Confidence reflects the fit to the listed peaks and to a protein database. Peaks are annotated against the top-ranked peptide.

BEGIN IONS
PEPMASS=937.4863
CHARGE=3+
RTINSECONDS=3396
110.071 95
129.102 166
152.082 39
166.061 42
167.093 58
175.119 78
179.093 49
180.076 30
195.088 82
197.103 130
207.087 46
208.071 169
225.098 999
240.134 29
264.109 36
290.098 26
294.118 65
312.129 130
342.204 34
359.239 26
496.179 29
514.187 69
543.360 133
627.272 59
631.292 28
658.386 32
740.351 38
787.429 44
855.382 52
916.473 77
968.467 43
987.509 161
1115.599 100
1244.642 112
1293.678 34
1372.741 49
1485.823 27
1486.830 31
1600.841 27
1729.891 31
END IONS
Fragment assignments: 175.119 -> y1; 359.239 -> y3; 543.360 -> y5; 658.386 -> y6; 787.429 -> y7; 916.473 -> y8; 987.509 -> y9; 1115.599 -> y10; 1244.642 -> y11; 1372.741 -> y12; 1485.823 -> y13; 1600.841 -> y14; 1729.891 -> y15; 1293.678 -> y23 2+; 225.098 -> b2; 312.129 -> b3; 514.187 -> b5; 627.272 -> b6; 740.351 -> b7; 855.382 -> b8; 968.467 -> b9; 207.087 -> b2-H2O; 294.118 -> b3-H2O; 496.179 -> b5-H2O; 197.103 -> a2; 290.098 -> internal SSD; 342.204 -> internal DIL; 110.071 -> Imm-H; 1486.830 -> y13 isotope
Peptide: SHSSDILDLLEDLKEKAEEDLAALR (99%)
Modified residues: none; Calculated monoisotopic mass: 2809.4345 Da; Precursor mass error: +0.9 ppm; Bonds covered: 20 of 24; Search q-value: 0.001; Measured neutral mass: 2809.437 Da

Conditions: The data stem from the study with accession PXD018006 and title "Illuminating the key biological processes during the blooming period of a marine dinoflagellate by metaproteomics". Sample: Prorocentrum donghaiense. Experimental condition: material: cells (field phytoplankton); setting: coastal sea, dinoflagellate bloom area; extract: tryptic peptides, high-pH reversed-phase fraction. Digested with trypsin. Instrument = Q Exactive HF; fragmentation = HCD.